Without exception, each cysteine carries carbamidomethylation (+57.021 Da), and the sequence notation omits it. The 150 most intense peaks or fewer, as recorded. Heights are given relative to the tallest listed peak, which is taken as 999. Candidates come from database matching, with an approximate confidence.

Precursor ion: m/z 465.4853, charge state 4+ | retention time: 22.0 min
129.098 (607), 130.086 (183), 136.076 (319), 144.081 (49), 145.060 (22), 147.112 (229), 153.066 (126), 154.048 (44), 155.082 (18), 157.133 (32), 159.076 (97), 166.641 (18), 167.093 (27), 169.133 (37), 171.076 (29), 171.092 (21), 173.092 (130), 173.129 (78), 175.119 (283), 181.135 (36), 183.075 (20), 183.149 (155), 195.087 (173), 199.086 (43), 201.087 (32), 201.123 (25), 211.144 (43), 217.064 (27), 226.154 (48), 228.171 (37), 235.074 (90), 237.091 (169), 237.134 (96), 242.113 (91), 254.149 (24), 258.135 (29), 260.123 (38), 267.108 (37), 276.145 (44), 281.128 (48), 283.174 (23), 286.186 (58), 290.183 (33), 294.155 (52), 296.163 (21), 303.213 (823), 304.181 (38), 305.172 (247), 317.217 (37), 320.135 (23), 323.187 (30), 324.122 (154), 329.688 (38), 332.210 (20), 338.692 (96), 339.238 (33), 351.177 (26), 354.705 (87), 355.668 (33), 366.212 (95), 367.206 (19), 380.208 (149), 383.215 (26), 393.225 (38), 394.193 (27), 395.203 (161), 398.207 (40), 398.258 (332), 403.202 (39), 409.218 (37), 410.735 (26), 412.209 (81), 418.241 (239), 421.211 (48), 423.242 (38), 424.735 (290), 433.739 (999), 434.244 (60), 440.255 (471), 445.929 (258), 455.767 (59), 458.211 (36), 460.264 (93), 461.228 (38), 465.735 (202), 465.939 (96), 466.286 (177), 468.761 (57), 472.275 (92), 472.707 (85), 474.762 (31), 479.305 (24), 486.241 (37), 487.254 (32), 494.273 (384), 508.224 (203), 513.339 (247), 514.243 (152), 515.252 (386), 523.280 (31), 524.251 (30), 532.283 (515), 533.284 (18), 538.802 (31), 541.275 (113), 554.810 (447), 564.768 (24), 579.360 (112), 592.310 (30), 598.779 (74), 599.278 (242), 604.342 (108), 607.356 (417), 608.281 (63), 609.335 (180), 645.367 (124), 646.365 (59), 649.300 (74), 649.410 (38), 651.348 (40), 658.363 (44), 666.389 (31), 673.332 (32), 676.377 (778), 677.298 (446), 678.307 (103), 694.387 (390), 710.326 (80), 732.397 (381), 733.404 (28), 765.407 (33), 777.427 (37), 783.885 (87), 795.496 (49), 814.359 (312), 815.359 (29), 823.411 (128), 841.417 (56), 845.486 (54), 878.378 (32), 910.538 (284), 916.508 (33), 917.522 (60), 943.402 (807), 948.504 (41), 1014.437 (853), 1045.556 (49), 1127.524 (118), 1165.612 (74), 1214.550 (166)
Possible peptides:
#1 HGVGYYHEALSLNDKR - confident
Modifications: none
Formula: C82H123N25O25
Calculated mass: 1857.9122 Da
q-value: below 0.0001
From protein: RNA helicase (SMACR_04342, A0A8S9A3V3)
Protein positions: 1669-1684
Explained peaks:
immonium Y	136.08
a2	167.09
y1	175.12
b2	195.09
y4-NH3(2+)	258.14
b3-H2O	276.15
y2-NH3	286.19
b3	294.16
y2	303.21
y5(2+)	323.19
b4	351.18
y3	418.24
y7(2+)	423.24
precursor-NH3(4+)	461.23
a5	486.24
b5	514.24
y4-NH3	515.25
y9(2+)	523.28
y4	532.28
y4 13C	533.28
b11-H2O(2+)	598.78
y5	645.37
y5 13C	646.37
y11(2+)	673.33
b6	677.30
b6 13C	678.31
y6	732.40
y6 13C	733.40
b7	814.36
b7 13C	815.36
y7	845.49
y8	916.51
b8	943.40
b9	1014.44
y9	1045.56
b10	1127.52
y10-NH3	1165.61
b11	1214.55

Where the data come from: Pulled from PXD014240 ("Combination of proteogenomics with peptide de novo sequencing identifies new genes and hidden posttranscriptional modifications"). The sample comes from Sordaria macrospora. Conditions of this sample: strain: R19027 (wild type); genotype: wild type; genome: PRJNA391581; material: mycelium; time: 7 days; medium: BMM liquid medium; method: trypsin digestion, pH 8. The sample was digested using trypsin.